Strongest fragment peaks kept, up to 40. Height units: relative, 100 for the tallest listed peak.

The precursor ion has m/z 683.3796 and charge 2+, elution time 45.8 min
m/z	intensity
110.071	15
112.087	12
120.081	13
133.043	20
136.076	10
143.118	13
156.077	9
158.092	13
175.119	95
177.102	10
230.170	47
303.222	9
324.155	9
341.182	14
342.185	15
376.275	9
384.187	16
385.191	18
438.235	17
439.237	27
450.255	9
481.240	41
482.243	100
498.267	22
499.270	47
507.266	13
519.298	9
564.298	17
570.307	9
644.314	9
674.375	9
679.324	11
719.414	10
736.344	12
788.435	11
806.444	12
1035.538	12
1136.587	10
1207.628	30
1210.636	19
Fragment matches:
ion	m/z
imm. R-NH3	112.087
y1-NH3	158.092
y1	175.119
intact tag	230.170
a1	303.222
b3	519.298
precursor-H2O^2	674.375
b5	719.414
b6-H2O	788.435
b6	806.444
y10	1035.538
Sequences that fit: {"(+229.16)-TTSLSSLGSQR": "99%"}
Modifications: a TMT 6/10/11-plex tag on the N-terminus
Precursor error: -1.2 ppm
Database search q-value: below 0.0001

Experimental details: The sample originates from Drosophila melanogaster. Recorded for this sample: material: embryos; time: 18-24 h after egg laying; extract: anti-HA immunoprecipitation; mixed conditions: BRWD3-HA IP and Oregon-R control IP, 3 replicates each. Cleavage enzyme: trypsin. MS2 spectra: HCD, acquired on Orbitrap Fusion.